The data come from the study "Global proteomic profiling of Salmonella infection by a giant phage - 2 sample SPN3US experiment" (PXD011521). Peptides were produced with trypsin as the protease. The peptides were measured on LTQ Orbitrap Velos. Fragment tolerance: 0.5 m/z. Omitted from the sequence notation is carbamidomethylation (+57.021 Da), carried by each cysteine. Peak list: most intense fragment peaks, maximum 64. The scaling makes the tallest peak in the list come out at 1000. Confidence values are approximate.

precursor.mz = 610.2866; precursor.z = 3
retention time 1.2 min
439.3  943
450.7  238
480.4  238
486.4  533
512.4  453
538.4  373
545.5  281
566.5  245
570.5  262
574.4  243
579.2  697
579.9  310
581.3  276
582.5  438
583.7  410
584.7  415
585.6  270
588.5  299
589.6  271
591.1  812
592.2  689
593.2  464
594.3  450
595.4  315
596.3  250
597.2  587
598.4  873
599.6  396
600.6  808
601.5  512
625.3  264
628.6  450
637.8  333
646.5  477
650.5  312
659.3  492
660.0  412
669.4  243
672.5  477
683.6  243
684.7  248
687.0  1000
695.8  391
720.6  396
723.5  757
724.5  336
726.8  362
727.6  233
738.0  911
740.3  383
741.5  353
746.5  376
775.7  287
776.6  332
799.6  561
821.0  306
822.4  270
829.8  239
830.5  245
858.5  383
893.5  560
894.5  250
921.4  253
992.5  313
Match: AVDLLCSVACDSVTYR
Reliability: 0.99
Modifications: only the fixed ones
Explained intensity: 25%
Order not fixed by the main ion series: A1-V2, D3-L5, S7-V8, A9-C10, Y15-R16
Explained peaks: 439.3: y3, 579.2: y10²⁺, 486.4: y8²⁺, 659.3: y11²⁺, 646.5: b12²⁺, 672.5: b6, 512.4: b5, 740.3: y6, 858.5: b8, 746.5: b14²⁺, 538.4: y4, 545.5: b10²⁺, 625.3: y5, 570.5: y10-H2O²⁺, 829.8: y14²⁺